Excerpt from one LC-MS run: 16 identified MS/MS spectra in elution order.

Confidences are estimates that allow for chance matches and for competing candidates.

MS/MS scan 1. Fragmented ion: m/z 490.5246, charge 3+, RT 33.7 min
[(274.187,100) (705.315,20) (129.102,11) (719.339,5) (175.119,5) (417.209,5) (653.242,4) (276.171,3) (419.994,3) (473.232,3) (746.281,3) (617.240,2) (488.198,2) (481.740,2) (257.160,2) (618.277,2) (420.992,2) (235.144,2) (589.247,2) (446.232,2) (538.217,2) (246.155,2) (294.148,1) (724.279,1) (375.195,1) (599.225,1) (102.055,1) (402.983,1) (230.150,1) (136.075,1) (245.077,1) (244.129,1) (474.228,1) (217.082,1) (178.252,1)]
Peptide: KDEDEEADEDM(ox)K
Conf.: high
Modifications: oxidation on M11; Theoretical neutral mass: 1468.5511 Da; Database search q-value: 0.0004
Peaks accounted for:
294.148,y2 +M(ox)K
538.217,y4 +ED
653.242,y5 +D
724.279,y6 +A
244.129,b2 +KD
488.198,b4 +ED
617.240,b5 +E
746.281,b6 +E
129.102,y1-H2O
230.150,y2-CH4SO
599.225,b5-H2O
589.247,a5
102.055,imm E

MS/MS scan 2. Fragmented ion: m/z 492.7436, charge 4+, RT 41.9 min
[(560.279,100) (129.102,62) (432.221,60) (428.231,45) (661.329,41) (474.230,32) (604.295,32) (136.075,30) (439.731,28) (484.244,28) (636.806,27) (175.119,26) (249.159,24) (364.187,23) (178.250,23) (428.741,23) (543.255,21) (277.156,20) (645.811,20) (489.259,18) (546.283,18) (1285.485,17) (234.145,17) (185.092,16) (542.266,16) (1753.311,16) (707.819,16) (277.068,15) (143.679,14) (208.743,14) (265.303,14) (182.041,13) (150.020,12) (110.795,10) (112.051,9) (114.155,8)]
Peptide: KQIDQHQVNDTTQQER
Conf.: high
Modifications: none; Theoretical neutral mass: 1966.9457 Da; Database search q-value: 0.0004
Peaks accounted for:
175.119,y1 +R
432.221,y3 +QE
560.279,y4 +Q
661.329,y5 +T
439.731,b7++
489.259,b8++ +V
546.283,b9++ +N
542.266,y4-H2O
543.255,y4-NH3
645.811,b11-NH3++

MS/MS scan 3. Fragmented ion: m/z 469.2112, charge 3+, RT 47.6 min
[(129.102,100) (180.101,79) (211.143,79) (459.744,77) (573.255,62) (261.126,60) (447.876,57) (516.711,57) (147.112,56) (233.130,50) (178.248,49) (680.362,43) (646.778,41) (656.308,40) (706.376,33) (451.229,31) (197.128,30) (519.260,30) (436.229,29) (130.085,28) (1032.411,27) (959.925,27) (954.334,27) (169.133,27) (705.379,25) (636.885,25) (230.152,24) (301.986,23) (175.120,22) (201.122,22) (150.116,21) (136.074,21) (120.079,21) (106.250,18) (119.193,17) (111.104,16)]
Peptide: IM[+15.9949]IDC[+71.0371]SHGNSNK
Conf.: high
Peaks accounted for:
147.112,y1 +K
519.260,y5
656.308,y6 +H
1032.411,y9 +DC[+71.0371]S
516.711,y9++
573.255,y10++ +I
646.778,y11++ +M[+15.9949]
261.126,b2 +IM[+15.9949]
129.102,y1-H2O
130.085,y1-NH3
197.128,b2-CH4SO
233.130,a2
447.876,p-CH4SO+++

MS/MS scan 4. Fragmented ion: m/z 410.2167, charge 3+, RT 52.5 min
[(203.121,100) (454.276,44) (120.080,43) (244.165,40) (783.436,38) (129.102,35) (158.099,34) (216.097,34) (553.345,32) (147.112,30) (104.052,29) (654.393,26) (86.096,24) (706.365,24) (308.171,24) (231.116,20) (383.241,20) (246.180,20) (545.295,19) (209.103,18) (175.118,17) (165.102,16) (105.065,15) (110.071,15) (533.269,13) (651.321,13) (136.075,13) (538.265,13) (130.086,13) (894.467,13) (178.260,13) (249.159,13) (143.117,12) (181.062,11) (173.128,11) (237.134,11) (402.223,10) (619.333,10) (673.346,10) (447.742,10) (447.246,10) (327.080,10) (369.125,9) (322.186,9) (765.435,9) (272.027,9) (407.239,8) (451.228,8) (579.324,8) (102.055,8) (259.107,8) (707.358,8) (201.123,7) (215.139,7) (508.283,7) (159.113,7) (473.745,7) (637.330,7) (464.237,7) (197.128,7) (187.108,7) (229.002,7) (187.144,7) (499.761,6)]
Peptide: MVSQETVAHVK
Conf.: very high
Modifications: none; Theoretical neutral mass: 1227.6282 Da; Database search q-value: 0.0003
Peaks accounted for:
147.112,y1 +K
246.180,y2 +V
383.241,y3 +H
454.276,y4 +A
553.345,y5 +V
654.393,y6 +T
783.436,y7 +E
499.761,y9++ +SQ
231.116,b2 +MV
129.102,y1-H2O
130.086,y1-NH3
765.435,y7-H2O
894.467,y8-NH3
447.246,y8-H2O++
447.742,y8-NH3++
203.121,a2
308.171,internal-VAH
407.239,internal-VAHV
102.055,imm E
104.052,imm M
110.071,imm H

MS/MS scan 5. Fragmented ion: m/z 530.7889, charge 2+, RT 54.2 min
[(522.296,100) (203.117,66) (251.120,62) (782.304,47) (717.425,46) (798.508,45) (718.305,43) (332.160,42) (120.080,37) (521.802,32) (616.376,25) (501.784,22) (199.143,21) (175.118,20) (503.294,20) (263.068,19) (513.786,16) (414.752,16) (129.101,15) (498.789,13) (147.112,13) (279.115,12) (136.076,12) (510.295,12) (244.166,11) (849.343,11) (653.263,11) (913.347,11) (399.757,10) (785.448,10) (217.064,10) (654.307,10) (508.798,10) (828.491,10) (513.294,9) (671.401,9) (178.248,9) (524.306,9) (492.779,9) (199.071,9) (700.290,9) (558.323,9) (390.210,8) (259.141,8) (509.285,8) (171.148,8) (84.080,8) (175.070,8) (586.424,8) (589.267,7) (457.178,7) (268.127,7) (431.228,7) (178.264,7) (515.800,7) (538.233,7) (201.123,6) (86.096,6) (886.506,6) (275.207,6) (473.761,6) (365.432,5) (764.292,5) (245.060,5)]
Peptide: M(ox)DPDVLVKK
Conf.: high
Modifications: oxidation on M1; Theoretical neutral mass: 1059.5634 Da; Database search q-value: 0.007
Peaks accounted for:
147.112,y1 +K
275.207,y2 +K
586.424,y5 +VLV
798.508,y7 +PD
399.757,y7++
263.068,b2 +M(ox)D
129.101,y1-H2O
199.071,b2-CH4SO
245.060,b2-H2O
498.789,p-CH4SO++
84.080,imm K-NH3
86.096,imm L/I

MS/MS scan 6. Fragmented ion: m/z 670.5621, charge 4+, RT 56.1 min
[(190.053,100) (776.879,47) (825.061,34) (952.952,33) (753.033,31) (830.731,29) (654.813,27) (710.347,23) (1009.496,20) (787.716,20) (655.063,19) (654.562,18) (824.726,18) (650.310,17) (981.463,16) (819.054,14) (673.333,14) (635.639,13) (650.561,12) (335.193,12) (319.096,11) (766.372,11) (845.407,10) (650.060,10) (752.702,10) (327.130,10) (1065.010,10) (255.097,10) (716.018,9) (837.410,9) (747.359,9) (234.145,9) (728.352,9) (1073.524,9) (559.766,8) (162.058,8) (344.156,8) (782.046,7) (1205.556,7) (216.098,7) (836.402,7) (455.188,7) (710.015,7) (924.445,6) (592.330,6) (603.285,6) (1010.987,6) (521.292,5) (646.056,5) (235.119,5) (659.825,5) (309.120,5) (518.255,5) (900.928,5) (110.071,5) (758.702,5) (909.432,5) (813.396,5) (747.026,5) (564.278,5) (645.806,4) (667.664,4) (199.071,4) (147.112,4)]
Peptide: [+42.0106]-M[+15.9949]ESQQLSQHPHISHGSAC[+71.0371]ASVTSK
Conf.: high
Peaks accounted for:
147.112,y1 +K
234.145,y2 +S
335.193,y3 +T
521.292,y5 +SV
592.330,y6 +A
766.372,y7 +C[+71.0371]
837.410,y8 +A
924.445,y9 +S
981.463,y10 +G
559.766,y11++ +H
1205.556,y12 +S
603.285,y12++
659.825,y13++ +I
728.352,y14++ +H
776.879,y15++ +P
518.255,y15+++
845.407,y16++ +H
909.432,y17++ +Q
952.952,y18++ +S
635.639,y18+++
1009.496,y19++ +L
673.333,y19+++
1073.524,y20++ +Q
716.018,y20+++
758.702,y21+++ +Q
787.716,y22+++ +S
830.731,y23+++ +E
190.053,b1 +[+42.0106]-M[+15.9949]
319.096,b2 +E
836.402,y16-H2O++
900.928,y17-NH3++
1065.010,y20-NH3++
255.097,b2-CH4SO
162.058,a1
654.562,p-CH4SO++++
216.098,internal-SQ
235.119,internal-HP
344.156,internal-SQQ
110.071,imm H
654.813,p-CH4SO++++ iso1
655.063,p-CH4SO++++ iso2

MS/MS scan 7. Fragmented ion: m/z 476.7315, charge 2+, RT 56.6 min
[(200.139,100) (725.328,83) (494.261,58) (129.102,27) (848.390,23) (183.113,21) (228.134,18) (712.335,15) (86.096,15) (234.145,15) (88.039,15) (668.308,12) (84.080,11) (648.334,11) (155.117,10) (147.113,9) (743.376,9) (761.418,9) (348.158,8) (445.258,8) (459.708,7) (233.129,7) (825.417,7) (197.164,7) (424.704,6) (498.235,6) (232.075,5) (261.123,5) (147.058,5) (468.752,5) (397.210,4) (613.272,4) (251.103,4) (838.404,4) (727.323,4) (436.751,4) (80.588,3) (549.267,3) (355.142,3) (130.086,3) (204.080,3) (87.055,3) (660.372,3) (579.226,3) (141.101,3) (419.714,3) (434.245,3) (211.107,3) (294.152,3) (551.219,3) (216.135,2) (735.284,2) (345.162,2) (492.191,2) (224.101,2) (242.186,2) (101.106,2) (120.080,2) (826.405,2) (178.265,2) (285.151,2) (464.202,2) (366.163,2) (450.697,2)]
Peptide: NLGC[+71.0371]PYSK
Conf.: high
Peaks accounted for:
147.113,y1 +K
234.145,y2 +S
397.210,y3 +Y
494.261,y4 +P
668.308,y5 +C[+71.0371]
725.328,y6 +G
419.714,y7++ +L
228.134,b2 +NL
129.102,y1-H2O
130.086,y1-NH3
216.135,y2-H2O
211.107,b2-NH3
87.055,a1
200.139,a2
204.080,internal-GC[+71.0371]-CO
232.075,internal-GC[+71.0371]
233.129,internal-PY-CO
251.103,internal-YS
261.123,internal-PY
345.162,internal-LGC[+71.0371]
348.158,internal-PYS
492.191,internal-GC[+71.0371]PY
84.080,imm K-NH3
86.096,imm L/I
101.106,imm K
Likely also present: KIVDGFM(ox)K (2+), giving b2 242.186, y4 498.235, b6 660.372, y6 712.335, y7 825.417

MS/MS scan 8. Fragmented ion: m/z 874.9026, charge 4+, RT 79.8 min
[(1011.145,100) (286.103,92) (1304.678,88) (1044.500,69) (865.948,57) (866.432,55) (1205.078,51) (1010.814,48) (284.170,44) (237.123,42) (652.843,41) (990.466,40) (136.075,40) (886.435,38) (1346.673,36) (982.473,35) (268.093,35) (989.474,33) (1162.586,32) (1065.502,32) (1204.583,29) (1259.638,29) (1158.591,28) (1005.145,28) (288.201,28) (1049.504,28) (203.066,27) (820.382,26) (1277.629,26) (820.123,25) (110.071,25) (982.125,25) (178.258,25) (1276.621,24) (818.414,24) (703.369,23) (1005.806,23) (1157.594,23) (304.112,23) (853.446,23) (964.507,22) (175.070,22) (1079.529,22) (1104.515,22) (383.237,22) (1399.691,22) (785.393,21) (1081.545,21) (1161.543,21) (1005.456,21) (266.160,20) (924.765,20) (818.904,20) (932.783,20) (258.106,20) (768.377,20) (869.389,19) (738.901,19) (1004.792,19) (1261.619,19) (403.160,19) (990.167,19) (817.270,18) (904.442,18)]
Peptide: DSTYSM[+15.9949]SSTLSLTKADYESHNLYTC[+71.0371]EVVHK
Conf.: high
Peaks accounted for:
284.170,y2 +HK
383.237,y3 +V
785.393,y6 +C[+71.0371]EV
886.435,y7 +T
1049.504,y8 +Y
1162.586,y9 +L
1276.621,y10 +N
1104.515,y18++
1204.583,y20++ +SL
932.783,y24+++
1010.814,y26+++ +SM[+15.9949]
203.066,b2 +DS
304.112,b3 +T
266.160,y2-H2O
286.103,b3-H2O
175.070,a2
403.160,internal-C[+71.0371]EV
110.071,imm H
136.075,imm Y
1011.145,y26+++ iso1
1205.078,y20++ iso1
1277.629,y10 iso1

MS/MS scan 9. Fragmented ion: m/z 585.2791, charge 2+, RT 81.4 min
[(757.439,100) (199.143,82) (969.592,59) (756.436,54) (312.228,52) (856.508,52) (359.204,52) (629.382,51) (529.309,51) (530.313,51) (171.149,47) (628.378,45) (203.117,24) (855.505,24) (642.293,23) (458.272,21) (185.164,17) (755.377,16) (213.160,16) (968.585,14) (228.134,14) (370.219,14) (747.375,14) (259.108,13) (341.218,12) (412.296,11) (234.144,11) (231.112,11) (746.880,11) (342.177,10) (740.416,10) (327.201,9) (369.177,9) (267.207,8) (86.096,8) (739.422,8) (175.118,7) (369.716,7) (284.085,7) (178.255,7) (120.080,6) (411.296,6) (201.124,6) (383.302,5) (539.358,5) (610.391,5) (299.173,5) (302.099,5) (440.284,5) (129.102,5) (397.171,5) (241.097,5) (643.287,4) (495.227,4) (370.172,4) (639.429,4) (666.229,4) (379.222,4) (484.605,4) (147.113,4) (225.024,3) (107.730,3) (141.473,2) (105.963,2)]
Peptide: EGDLLFSC[+71.0371]SK
Conf.: high
Peaks accounted for:
147.113,y1 +K
234.144,y2 +S
495.227,y4 +SC[+71.0371]
642.293,y5 +F
755.377,y6 +L
302.099,b3 +EGD
129.102,y1-H2O
284.085,b3-H2O
397.171,b4-H2O
86.096,imm L/I
120.080,imm F
Likely also present: VVLVQVAVPSR (2+), giving y1 175.118, b2 199.143, b3 312.228, y3 359.204, b4 411.296, y4 458.272, y5 529.309, b5 539.358, y6 628.378, y7 756.436, y8 855.505, y9 968.585

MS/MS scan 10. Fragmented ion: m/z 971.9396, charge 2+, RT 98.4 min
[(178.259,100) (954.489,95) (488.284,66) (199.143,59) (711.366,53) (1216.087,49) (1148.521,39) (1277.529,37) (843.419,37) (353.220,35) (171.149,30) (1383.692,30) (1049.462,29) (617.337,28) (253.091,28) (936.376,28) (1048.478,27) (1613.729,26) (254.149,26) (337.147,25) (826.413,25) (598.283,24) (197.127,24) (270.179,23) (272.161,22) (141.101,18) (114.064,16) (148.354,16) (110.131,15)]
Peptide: HDEDPVNELVELM(ox)TQSA
Conf.: high
Modifications: oxidation on M13; Theoretical neutral mass: 1941.8626 Da; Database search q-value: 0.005
Peaks accounted for:
253.091,b2 +HD
936.376,b8
1049.462,b9 +L
1148.521,b10 +V

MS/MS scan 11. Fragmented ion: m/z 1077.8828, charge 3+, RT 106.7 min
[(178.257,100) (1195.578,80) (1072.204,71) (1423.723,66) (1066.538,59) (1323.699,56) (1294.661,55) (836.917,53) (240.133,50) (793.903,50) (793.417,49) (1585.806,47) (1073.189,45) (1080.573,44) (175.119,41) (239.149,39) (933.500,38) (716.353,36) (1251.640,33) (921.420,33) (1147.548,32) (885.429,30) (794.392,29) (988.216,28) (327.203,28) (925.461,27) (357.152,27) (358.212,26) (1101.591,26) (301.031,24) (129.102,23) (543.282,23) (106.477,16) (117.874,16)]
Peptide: QKTDGNSFLINLIDSPGHVDFSSEVTAALR
Conf.: high
Modifications: none; Theoretical neutral mass: 3230.6208 Da; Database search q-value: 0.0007
Peaks accounted for:
175.119,y1 +R
933.500,y9
1080.573,y10 +F
1195.578,y11 +D
1294.661,y12 +V
716.353,y13++ +H
1585.806,y15 +PG
793.417,y15++
836.917,y16++ +S
358.212,b3 +QKT
885.429,y17-H2O++
239.149,b2-H2O
240.133,b2-NH3
1072.204,p-NH3+++

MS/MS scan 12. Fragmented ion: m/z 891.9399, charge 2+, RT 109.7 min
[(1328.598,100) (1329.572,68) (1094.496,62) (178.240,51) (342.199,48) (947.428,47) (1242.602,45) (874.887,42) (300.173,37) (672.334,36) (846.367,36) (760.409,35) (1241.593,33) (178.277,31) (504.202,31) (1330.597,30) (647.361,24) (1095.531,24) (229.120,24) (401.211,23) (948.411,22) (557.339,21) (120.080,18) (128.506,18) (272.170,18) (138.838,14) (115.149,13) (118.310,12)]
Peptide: LDLISFFTC[+71.0371]GPDEVR
Conf.: high
Peaks accounted for:
672.334,y6
947.428,y8 +TC[+71.0371]
1094.496,y9 +F
1328.598,y11 +SF
229.120,b2 +LD
120.080,imm F

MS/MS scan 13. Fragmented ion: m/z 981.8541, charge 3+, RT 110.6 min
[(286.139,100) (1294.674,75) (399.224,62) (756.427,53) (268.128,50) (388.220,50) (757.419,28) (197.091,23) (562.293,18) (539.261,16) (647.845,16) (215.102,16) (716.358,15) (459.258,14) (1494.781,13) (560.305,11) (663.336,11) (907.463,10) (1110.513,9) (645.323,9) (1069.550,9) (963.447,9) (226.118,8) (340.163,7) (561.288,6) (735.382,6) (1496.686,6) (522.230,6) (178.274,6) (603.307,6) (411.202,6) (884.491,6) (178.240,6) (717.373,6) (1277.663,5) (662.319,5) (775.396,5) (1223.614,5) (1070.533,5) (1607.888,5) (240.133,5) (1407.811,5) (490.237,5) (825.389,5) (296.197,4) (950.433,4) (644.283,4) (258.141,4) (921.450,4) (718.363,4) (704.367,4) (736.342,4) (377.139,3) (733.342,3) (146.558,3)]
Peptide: (ac)-ATALYTANDFILISLPQNAQPVTAPGSK
Conf.: very high
Modifications: acetylation on the N-terminus; Theoretical neutral mass: 2942.5389 Da; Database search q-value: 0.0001
Peaks accounted for:
388.220,y4
459.258,y5 +A
560.305,y6 +T
756.427,y8 +PV
884.491,y9 +Q
1069.550,y11 +NA
1294.674,y13 +PQ
647.845,y13++
1494.781,y15 +SL
1607.888,y16 +I
215.102,b2 +(ac)-AT
286.139,b3 +A
399.224,b4 +L
562.293,b5 +Y
663.336,b6 +T
963.447,b9 +AND
1110.513,b10 +F
1223.614,b11 +I
1277.663,y13-NH3
197.091,b2-H2O
268.128,b3-H2O
645.323,b6-H2O
716.358,b7-H2O
258.141,a3
226.118,internal-PQ
340.163,internal-PQN
411.202,internal-PQNA
539.261,internal-PQNAQ

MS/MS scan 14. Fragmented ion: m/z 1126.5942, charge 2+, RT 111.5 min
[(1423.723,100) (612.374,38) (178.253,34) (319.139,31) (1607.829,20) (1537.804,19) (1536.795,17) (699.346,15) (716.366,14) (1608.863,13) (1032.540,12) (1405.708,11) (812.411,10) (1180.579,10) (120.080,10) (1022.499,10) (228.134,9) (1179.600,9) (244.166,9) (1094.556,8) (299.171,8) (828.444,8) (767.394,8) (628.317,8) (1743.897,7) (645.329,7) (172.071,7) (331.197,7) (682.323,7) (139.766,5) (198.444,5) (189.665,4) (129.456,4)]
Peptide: NGFVNLALPFFGFSEPIASPK
Conf.: very high
Modifications: none; Theoretical neutral mass: 2251.1677 Da; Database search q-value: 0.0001
Peaks accounted for:
244.166,y2 +PK
331.197,y3 +S
612.374,y6 +PIA
828.444,y8 +SE
1032.540,y10 +GF
1179.600,y11 +F
1423.723,y13 +PF
1536.795,y14 +L
1607.829,y15 +A
172.071,b2 +NG
319.139,b3 +F
645.329,b6 +VNL
716.366,b7 +A
1405.708,y13-H2O
628.317,b6-NH3
699.346,b7-NH3
228.134,internal-NL
299.171,internal-NLA
120.080,imm F
1537.804,y14 iso1

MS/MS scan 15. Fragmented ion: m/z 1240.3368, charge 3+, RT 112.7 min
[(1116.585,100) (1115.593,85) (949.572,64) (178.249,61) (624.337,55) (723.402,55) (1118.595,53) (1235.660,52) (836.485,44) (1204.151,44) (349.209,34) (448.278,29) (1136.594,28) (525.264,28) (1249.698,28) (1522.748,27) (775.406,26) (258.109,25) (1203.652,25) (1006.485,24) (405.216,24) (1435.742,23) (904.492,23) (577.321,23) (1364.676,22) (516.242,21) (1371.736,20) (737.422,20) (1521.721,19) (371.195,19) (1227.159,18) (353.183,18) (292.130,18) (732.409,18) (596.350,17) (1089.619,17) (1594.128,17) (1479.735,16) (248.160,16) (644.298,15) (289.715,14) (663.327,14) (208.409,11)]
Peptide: EQIYQIFTLLPPTTQVVLLSATM(ox)PNDVLEVTTK
Conf.: high
Modifications: oxidation on M23; Theoretical neutral mass: 3717.9791 Da; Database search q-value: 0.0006
Peaks accounted for:
248.160,y2 +TK
349.209,y3 +T
448.278,y4 +V
577.321,y5 +E
904.492,y8 +DVL
1115.593,y10 +PN
1235.660,y23++
258.109,b2 +EQ
371.195,b3 +I
775.406,b6 +YQI
1136.594,b9 +FTL
1249.698,b10 +L
1227.159,y23-NH3++
353.183,b3-H2O
516.242,b4-H2O
644.298,b5-H2O
1006.485,b8-NH3
1118.595,b9-H2O
292.130,internal-YQ
405.216,internal-QIY
525.264,internal-PPTTQ
624.337,internal-PPTTQV

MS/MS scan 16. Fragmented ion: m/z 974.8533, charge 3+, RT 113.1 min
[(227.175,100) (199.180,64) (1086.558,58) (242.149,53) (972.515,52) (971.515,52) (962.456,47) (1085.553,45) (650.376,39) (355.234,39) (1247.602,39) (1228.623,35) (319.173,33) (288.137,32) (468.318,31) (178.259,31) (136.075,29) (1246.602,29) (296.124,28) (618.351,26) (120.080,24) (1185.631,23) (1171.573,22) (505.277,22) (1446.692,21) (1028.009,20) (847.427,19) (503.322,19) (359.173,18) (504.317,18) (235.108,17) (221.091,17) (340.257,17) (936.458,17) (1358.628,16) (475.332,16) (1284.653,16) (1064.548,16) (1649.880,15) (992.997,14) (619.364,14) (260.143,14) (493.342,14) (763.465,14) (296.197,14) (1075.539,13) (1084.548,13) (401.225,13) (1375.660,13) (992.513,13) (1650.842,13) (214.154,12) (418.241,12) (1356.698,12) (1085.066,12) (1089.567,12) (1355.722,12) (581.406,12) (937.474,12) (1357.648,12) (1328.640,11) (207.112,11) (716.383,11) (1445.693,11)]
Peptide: ILLQLC[+71.0371]LAGNYTLEEIKHVFTGVYGG
Conf.: high
Peaks accounted for:
296.124,y3 +YGG
936.458,y9
1064.548,y10 +K
1649.880,y15
992.513,y18++ +GNY
1028.009,y19++ +A
1084.548,y20++ +L
1171.573,y21++ +C[+71.0371]
227.175,b2 +IL
340.257,b3 +L
468.318,b4 +Q
581.406,b5 +L
1185.631,b20++
1075.539,y20-H2O++
199.180,a2
242.149,internal-LAG
355.234,internal-LLQ
359.173,internal-C[+71.0371]LA
120.080,imm F
136.075,imm Y
Likely also present: YAFSALFANDNLFAQGNIDNDLSVSGR (3+), giving b2 235.108, y3 319.173, y4 418.241, y8 847.427, y9 962.456, y12 1246.602, y14 1445.693

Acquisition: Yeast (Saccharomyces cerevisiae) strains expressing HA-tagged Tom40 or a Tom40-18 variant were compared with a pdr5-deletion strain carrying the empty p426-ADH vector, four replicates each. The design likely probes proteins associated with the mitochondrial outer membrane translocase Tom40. Conditions of this sample: organism: Saccharomyces cerevisiae. Digested with trypsin. The technique used to fragment the peptides was HCD.